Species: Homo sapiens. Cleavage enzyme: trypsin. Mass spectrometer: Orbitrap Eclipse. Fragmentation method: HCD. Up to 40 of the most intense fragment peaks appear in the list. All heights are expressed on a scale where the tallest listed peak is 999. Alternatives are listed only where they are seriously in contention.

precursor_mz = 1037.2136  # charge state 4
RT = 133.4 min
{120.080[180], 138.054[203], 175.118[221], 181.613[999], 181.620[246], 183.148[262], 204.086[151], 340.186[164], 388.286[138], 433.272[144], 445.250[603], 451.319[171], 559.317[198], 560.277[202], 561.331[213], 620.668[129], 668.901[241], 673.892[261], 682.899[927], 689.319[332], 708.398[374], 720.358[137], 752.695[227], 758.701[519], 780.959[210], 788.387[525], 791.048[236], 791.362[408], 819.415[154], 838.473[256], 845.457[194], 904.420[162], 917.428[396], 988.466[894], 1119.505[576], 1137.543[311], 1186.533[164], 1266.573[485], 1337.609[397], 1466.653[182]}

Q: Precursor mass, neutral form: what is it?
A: 4144.825 Da [(m/z − 1.00728) × 4].

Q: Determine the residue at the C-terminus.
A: Arginine (R).

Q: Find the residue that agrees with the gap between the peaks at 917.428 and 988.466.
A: Difference 71.038, in line with alanine (A) (residue mass 71.037).

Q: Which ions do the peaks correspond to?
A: 175.118 -> y1+ +R, 445.250 -> y4+ +QAA, 560.277 -> y5+ +D, 689.319 -> y6+ +E, 788.387 -> y7+ +V, 917.428 -> y8+ +E, 988.466 -> y9+ +A, 1119.505 -> y10+ +M, 1266.573 -> y11+ +F, 1337.609 -> y12+ +A, 1466.653 -> y13+ +E, 433.272 -> b1+ +[TMTpro]-Q, 561.331 -> b2+ +Q, 708.398 -> b3+ +F, 845.457 -> b4+ +H, 682.899 -> b6++ +SK[TMTpro], 780.959 -> b8++ +PV, 838.473 -> b9++ +D, 559.317 -> b9+++, 673.892 -> b6-H2O++, 1186.533 -> b15-H3PO4++, 340.186 -> internal-PLE, 120.080 -> imm. F

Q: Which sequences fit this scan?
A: [TMTpro]-QQFHSK[TMTpro]PVDS[Phospho]DS[Phospho]DDDPLEAFMAEVEDQAAR
Estimated probability: 95%

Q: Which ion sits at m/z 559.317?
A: The peak at m/z 559.317 is assigned to b9+++, which represents the first 9 residues (QQFHSKPVD), charge 3+.

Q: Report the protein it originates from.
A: ATP-dependent RNA helicase DDX42 (DDX42, Q86XP3), residues 100 to 129.